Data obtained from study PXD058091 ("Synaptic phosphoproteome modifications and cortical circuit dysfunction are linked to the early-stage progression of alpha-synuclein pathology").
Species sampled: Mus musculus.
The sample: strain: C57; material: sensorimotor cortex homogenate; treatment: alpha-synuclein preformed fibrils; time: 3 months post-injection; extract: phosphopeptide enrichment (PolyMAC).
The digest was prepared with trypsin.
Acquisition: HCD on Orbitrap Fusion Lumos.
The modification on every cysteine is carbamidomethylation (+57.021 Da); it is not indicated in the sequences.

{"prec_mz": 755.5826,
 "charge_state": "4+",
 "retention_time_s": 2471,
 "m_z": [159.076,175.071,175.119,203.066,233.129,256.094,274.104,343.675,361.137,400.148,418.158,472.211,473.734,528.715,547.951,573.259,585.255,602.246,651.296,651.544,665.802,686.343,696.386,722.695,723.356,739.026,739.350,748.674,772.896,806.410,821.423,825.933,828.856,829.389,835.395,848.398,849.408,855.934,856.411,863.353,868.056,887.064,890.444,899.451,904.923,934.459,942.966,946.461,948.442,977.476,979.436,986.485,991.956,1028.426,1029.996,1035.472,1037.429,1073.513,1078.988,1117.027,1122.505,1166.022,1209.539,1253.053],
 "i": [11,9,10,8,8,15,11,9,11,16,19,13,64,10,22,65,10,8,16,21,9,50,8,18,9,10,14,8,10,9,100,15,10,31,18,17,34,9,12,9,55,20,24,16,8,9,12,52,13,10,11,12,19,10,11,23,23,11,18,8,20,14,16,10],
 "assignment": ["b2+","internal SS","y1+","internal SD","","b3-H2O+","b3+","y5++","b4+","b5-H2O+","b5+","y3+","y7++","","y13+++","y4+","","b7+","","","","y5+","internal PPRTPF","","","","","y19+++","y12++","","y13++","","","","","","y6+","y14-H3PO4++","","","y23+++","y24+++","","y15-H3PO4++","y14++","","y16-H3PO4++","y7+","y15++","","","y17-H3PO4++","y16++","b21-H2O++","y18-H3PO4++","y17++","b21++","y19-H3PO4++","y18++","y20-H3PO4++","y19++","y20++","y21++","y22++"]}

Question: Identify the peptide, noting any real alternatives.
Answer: ASDSGPSSSSSSSSS(ph)PPRTPFPYITCHR
Confidence in the match: near certain, 99%
Next best: -

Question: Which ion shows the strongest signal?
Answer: m/z 821.423 = y13++; the last 13 residues (PPRTPFPYITCHR), charge 2+.

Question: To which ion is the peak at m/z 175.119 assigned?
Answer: The ion observed at m/z 175.119 is y1+. It represents the last residue (R), charge 1+.